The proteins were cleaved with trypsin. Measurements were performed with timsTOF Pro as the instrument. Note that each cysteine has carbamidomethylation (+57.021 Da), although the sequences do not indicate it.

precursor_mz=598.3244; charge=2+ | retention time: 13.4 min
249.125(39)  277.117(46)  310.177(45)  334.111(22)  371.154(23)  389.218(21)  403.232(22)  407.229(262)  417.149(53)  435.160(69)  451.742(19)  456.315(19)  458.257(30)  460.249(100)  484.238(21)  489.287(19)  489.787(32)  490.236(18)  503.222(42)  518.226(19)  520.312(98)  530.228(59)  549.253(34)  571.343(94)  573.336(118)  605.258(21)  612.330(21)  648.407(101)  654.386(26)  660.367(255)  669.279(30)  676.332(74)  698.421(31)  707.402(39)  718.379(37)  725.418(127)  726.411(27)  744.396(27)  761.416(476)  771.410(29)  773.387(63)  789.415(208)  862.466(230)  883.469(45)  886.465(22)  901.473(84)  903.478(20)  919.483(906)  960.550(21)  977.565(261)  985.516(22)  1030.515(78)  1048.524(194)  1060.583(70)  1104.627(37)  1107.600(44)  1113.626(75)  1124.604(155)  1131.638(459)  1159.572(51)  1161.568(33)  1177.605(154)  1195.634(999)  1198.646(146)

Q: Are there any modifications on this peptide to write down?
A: Yes. The peptide carries the following: oxidation on M2.

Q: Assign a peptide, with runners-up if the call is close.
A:
1. AM(+15.99)DTLKIPYK (confident, 99%)

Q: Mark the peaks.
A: 1195.634 prec; 407.229 y3; 977.565 y8; 789.415 b7; 1124.604 y9; 725.418 b7-CH4SO; 648.407 y5; 520.312 y4; 676.332 b6; 435.160 b4; 530.228 b5-H2O; 417.149 b4-H2O; 310.177 y2; 458.257 DTLK internal; 771.410 b7-H2O; 371.154 b4-CH4SO; 886.465 b8; 334.111 b3; 389.218 y3-H2O; 960.550 y8-NH3; 484.238 b5-CH4SO; 456.315 TLKI internal; 489.287 y8(2+)

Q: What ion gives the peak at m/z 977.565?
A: The peak at m/z 977.565 is y8: the last 8 residues (DTLKIPYK), charge 1+.

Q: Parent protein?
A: Guanine nucleotide-binding protein G(q) subunit alpha (Gnaq, P21279), residues 93 to 102.